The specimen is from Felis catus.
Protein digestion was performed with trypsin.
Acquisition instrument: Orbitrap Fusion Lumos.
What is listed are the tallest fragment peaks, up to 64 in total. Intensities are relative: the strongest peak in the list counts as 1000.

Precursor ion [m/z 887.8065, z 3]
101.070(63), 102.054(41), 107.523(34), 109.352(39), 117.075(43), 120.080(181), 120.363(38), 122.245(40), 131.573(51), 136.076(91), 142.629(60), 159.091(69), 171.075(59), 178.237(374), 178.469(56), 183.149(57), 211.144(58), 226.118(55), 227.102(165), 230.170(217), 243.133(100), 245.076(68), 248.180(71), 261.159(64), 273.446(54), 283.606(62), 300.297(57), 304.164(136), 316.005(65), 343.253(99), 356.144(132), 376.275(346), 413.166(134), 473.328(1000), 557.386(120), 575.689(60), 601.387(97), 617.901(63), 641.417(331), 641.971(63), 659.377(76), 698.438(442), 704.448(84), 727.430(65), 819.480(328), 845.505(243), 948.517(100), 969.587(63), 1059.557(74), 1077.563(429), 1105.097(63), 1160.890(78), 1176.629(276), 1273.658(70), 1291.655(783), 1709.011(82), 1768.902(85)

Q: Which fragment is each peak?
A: 376.275 y1 | 473.328 y2 | 641.417 y4 | 698.438 y5 | 845.505 y6 | 343.253 b1 | 557.386 b3 | 704.448 b4 | 819.480 b5 | 948.517 b6 | 1077.563 b7 | 1176.629 b8 | 1291.655 b9 | 1059.557 b7-H2O | 226.118 int GPA | 227.102 int PE | 245.076 int DE | 261.159 int IF | 356.144 int PEE | 413.166 int PEEG | 102.054 imm E | 120.080 imm F | 230.170 tag ion

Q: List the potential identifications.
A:
1) [TMT6plex]-LTIFDEEVDPEEGLFGPAPK[TMT6plex], probability 0.99

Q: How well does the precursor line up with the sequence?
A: Compared with the calculated m/z (887.8070), the error amounts to -0.5 ppm.

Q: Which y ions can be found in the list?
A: y1, y2, y4, y5 and y6.

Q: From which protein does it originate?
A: PX domain-containing protein (HS1BP3, A0ABI7X2Y6), residues 229 to 248.